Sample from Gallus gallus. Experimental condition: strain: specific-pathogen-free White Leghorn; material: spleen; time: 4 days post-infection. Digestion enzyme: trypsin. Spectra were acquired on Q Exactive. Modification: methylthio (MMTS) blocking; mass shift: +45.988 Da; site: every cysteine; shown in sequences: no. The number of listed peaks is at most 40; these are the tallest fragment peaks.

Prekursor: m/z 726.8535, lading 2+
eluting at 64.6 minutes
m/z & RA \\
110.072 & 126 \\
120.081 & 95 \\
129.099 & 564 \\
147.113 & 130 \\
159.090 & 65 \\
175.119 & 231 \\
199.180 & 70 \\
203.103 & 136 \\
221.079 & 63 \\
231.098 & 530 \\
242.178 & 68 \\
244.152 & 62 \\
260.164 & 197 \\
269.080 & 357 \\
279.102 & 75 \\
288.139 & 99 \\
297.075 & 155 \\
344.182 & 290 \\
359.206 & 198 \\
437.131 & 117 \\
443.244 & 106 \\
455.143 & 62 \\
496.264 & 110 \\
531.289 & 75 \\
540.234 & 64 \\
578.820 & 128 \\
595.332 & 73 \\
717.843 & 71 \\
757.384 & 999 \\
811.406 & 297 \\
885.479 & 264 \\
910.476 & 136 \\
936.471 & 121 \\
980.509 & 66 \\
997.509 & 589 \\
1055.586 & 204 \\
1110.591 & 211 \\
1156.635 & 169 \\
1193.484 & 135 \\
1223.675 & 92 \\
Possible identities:
#1 CFTGLKPEQVER - 99%
Modifications: only the fixed ones
Chemical formula: C62H101N17O19S2
Matched intensity: 40%
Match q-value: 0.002
Species: Gallus gallus
Precursor neutral mass: 1451.692 Da
Cleavage: one end was not made by the enzyme
Order not shown by the fragments: C1-F2, P7-E8, Q9-E11
Peak identities: y6 = 757.384; a2 = 269.080; y7 = 885.479; y1 = 175.119; y9 = 1055.586; y10 = 1156.635; b2 = 297.075; y10++ = 578.820; b4-H2O = 437.131; y7++ = 443.244; imm. F = 120.081; y4 = 531.289; prec-H2O++ = 717.843; b4 = 455.143